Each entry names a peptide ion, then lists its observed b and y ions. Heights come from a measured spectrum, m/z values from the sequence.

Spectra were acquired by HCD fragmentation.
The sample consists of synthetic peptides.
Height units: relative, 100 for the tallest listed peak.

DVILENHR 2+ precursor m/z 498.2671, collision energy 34
175.119,20 <y1>
215.103,70 <b2>
278.135,3 <y4++>
312.178,8 <y2>
328.187,24 <b3>
334.677,27 <y5++>
391.219,35 <y6++>
426.221,26 <y3>
440.754,3 <y7++>
441.271,2 <b4>
555.263,66 <y4>
668.347,100 <y5>
781.432,51 <y6>

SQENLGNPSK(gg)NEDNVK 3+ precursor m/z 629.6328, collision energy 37
147.113,33 <y1>
216.098,85 <b2>
246.181,12 <y2>
345.140,16 <b3>
360.224,21 <y3>
459.183,6 <b4>
475.251,20 <y4>
480.741,5 <y7++>
524.257,10 <y8++>
572.783,100 <y9++>
604.294,22 <y5>
629.289,5 <b6>
629.805,5 <y10++>
658.315,4 <y11++>
714.857,3 <y12++>
718.337,70 <y6>
743.332,2 <b7>
764.337,2 <b13++>
960.474,27 <y7>
1047.506,31 <y8>
1144.559,70 <y9>
1258.602,6 <y10>
1315.624,12 <y11>

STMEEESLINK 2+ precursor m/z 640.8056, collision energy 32
147.113,18 <y1>
189.087,62 <b2>
261.156,97 <y2>
320.127,3 <b3>
374.240,47 <y3>
449.170,9 <b4>
487.324,17 <y4>
546.766,4 <y9++>
574.356,45 <y5>
578.213,3 <b5>
703.398,42 <y6>
832.441,80 <y7>
961.484,100 <y8>
1092.524,58 <y9>